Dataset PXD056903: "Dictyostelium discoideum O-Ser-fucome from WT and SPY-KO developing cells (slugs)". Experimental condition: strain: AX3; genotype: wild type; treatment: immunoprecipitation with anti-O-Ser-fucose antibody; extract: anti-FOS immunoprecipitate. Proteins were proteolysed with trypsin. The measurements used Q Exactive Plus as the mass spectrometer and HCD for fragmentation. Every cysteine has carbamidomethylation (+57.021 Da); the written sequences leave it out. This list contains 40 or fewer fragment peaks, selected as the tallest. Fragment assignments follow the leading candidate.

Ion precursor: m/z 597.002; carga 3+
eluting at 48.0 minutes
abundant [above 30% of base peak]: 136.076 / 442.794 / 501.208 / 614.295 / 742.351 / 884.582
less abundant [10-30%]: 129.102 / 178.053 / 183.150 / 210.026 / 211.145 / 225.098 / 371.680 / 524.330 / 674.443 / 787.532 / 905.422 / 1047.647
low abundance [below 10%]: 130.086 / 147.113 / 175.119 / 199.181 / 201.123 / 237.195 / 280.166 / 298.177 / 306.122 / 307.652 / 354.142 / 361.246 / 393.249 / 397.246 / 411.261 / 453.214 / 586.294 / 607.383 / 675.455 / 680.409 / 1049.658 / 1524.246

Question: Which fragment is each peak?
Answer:
- y1, 147.113
- y3, 361.246
- y6, 674.443
- y7, 787.532
- y8, 884.582
- y8++, 442.794
- y9, 1047.647
- y9++, 524.330
- b2, 225.098
- b3, 354.142
- b4, 501.208
- b5, 614.295
- b5++, 307.652
- b6, 742.351
- b6++, 371.680
- b7, 905.422
- b7++, 453.214
- y1-H2O, 129.102
- y1-NH3, 130.086
- PI-CO internal, 183.150
- IS internal, 201.123
- PI internal, 211.145
- PIS-H2O internal, 280.166
- PIS internal, 298.177
- PISL internal, 411.261
- Imm-Y, 136.076

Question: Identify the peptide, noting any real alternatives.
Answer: HSEFIQYPISLLTIK
Est. probability: 99%

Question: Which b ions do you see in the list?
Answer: b2, b3, b4, b5, b6 and b7.